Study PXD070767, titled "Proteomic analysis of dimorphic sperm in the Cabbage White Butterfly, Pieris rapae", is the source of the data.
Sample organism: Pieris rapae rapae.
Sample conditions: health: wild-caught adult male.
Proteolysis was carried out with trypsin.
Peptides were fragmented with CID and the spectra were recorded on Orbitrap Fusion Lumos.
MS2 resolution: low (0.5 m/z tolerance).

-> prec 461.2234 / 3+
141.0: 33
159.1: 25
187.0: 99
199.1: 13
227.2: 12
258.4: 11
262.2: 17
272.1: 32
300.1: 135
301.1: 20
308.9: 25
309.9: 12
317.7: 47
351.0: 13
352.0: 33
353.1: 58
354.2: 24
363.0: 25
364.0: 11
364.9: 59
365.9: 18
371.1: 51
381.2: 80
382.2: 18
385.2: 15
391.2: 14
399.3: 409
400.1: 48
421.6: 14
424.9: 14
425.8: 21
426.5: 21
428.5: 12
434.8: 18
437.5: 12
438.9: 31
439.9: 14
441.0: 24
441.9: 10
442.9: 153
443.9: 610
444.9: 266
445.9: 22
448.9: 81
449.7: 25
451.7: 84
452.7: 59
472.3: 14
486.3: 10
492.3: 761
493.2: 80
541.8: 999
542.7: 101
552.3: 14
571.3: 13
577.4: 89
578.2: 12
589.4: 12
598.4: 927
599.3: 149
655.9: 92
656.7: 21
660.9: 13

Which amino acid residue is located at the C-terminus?
Arginine, written R.

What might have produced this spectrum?
* ADIVSFDDKESR 99%

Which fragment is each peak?
448.9 y7++, 492.3 y8++, 541.8 y9++, 598.4 y10++, 655.9 y11++, 187.0 b2, 300.1 b3, 399.3 b4, 381.2 b4-H2O, 159.1 a2, 272.1 a3, 382.2 b4-H2O isotope

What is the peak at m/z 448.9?
m/z 448.9 is y7++: the last 7 residues (FDDKESR), charge 2+.

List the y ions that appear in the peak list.
y7, y8, y9, y10 and y11.

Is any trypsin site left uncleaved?
1, after K9.

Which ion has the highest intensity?
m/z 541.8, ion y9++, the last 9 residues (VSFDDKESR), charge 2+.